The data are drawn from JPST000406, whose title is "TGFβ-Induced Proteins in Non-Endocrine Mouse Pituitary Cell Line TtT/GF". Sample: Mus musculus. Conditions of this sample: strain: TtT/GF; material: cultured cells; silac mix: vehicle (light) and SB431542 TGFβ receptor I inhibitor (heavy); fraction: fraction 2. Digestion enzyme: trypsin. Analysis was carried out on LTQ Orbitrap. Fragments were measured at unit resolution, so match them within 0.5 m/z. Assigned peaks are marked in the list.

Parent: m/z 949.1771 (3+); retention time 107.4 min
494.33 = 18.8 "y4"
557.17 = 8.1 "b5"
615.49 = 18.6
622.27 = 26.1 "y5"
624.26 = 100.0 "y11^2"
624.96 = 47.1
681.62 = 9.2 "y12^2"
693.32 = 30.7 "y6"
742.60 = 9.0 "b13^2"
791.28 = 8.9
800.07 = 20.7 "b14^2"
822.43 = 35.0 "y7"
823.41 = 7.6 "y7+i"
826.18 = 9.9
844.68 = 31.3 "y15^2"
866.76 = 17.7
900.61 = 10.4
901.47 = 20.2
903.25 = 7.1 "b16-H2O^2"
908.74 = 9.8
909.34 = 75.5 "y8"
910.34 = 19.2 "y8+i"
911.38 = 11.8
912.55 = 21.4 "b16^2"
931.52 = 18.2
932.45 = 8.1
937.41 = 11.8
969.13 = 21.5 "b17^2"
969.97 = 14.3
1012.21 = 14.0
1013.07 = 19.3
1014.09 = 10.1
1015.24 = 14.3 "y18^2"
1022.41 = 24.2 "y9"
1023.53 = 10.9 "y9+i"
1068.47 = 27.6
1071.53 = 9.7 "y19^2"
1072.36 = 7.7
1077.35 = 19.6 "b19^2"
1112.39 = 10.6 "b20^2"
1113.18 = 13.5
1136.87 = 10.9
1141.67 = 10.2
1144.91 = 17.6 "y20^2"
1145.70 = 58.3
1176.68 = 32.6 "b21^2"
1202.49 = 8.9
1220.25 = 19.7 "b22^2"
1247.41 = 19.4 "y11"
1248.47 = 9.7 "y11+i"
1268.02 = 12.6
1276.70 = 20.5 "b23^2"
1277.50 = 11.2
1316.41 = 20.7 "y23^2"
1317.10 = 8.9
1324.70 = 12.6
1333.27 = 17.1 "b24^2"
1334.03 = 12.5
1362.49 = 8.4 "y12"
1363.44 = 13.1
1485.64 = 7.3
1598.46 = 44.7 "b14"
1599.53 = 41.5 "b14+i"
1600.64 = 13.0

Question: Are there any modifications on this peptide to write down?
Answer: Reportable modification: yes; a heavy SILAC label on R25.

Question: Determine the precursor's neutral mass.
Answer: Mass (neutral) 2844.509 Da, computed as (m/z − 1.00728) × 3.

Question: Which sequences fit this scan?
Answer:
1. LTDNIFLEVLHSTDPQLSEAQSILR[+6.0201] (confidence 0.99)

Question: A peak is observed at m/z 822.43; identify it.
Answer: m/z 822.43 corresponds to y7, i.e. the last 7 residues (EAQSILR), charge 1+.

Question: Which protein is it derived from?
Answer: Deoxynucleoside triphosphate triphosphohydrolase SAMHD1 (Samhd1, Q60710), residues 465 to 489.